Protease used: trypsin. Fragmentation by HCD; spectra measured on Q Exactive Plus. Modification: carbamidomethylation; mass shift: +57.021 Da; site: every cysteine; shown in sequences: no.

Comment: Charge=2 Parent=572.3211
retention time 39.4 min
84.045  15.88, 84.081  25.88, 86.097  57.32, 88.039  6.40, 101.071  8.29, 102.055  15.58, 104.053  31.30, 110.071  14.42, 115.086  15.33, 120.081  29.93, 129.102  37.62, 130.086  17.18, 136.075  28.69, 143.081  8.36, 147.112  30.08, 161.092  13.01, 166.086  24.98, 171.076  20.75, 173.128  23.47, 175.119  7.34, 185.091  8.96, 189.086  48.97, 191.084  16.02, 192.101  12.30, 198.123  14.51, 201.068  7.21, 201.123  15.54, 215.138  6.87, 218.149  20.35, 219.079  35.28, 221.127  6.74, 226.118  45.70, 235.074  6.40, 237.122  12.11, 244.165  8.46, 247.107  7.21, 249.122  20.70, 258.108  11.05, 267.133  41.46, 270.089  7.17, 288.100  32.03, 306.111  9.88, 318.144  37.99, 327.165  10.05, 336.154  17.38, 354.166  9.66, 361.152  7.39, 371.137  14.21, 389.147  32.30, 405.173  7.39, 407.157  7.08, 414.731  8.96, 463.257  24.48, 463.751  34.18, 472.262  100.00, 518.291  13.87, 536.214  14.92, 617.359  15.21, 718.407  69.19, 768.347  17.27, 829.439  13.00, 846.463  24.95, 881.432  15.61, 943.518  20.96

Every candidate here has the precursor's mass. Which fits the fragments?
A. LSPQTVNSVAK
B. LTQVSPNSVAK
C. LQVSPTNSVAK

Option A.

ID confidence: high, 99%
Explained peaks:
- y9^2, 472.262
- y7, 718.407
- imm L/I, 86.097
- y1-H2O, 129.102
- y9-NH3^2, 463.751
- y1, 147.112
- imm K-NH3, 84.081
- y8, 846.463
- y9-H2O^2, 463.257
- a2, 173.128
- y9, 943.518
- y2, 218.149
- y1-NH3, 130.086
- imm Q-NH3, 84.045
- b2, 201.123
- y6, 617.359
- y5, 518.291
- y8-NH3, 829.439
- internal PQT, 327.165
- y8-H2O^2, 414.731
- imm Q, 101.071